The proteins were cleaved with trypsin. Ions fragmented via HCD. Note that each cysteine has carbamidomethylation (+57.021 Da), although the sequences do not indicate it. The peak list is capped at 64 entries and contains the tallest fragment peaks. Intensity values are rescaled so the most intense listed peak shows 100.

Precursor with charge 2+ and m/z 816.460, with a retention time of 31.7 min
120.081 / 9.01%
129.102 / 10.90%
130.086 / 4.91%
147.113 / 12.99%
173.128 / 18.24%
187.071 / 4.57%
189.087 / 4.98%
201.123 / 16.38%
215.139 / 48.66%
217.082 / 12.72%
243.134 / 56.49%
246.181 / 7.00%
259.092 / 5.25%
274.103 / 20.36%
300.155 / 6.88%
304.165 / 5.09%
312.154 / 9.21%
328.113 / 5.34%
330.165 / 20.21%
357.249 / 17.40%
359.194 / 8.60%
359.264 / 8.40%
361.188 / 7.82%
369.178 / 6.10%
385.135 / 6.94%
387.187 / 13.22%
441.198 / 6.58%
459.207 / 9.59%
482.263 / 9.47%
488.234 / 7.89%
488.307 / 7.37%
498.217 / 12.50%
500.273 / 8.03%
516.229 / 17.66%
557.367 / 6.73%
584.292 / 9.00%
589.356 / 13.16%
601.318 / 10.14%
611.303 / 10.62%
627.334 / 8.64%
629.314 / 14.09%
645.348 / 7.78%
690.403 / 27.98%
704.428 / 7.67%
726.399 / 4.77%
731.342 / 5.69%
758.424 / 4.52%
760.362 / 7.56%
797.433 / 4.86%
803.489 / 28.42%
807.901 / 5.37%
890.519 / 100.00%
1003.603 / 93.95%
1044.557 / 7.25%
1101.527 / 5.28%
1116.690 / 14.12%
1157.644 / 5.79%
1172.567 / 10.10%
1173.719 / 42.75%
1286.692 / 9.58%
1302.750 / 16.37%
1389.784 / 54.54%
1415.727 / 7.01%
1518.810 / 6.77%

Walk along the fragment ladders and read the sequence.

For precursor m/z 816.460 and charge 2+: neutral mass 1630.905 Da.

The y ladder begins at 19.018 (water plus a proton) and is read from the C-terminus:
y1 147.113: +128.095 = K
y2 246.181: +99.068 = V
y3 359.264: +113.083 = L/I
y4 488.307: +129.043 = perhaps E
y5 589.356: +101.049 = T
y6 690.403: +101.047 = T
y7 803.489: +113.086 = L/I
y8 890.519: +87.030 = S
y9 1003.603: +113.084 = L/I
y10 1116.690: +113.087 = L/I
y11 1173.719: +57.029 = G
y12 1302.750: +129.031 = E
y13 1389.784: +87.034 = S
Interval from the last y ion to the full peptide (MH+): 242.13 = maybe E + L/I, or K + N; order not shown

b series (read from the N-terminus; start 1.007, a proton):
b2 243.134: +242.127 = maybe E + L/I, or K + N; order not shown
b3 330.165: +87.031 = S
b4 459.207: +129.042 = E
b5 516.229: +57.022 = G
b6 629.314: +113.085 = L/I

The steps fix <242.127>SEGLLSLTT<129.043>LVK, where a mass stands for residues that they leave open. Any L could be I.

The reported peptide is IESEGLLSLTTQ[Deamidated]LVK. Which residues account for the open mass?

The gap of 242.127 is IE, calculated 242.127.
The gap of 129.043 is Q[Deamidated], calculated 129.043.
Total: 1630.903 Da calculated, 1630.905 Da from the precursor.

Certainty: 99%
Ion assignments: y1-H2O 129.102, y1-NH3 130.086, y1 147.113, internal LS-CO 173.128, internal EG 187.071, internal ES-CO 189.087, internal LS 201.123, a2 215.139, internal ES 217.082, b2 243.134, y2 246.181, internal SEG 274.103, internal EGL 300.155, b3-H2O 312.154, b3 330.165, y3 359.264, internal SEGL 387.187, b4-H2O 441.198, b4 459.207, a5 488.234, y4 488.307, b5-H2O 498.217, b5 516.229, y5 589.356, a6 601.318, b6-H2O 611.303, b6 629.314, y6 690.403, y7 803.489, y8 890.519, y9 1003.603, y10 1116.690, y11 1173.719, y12 1302.750, y13 1389.784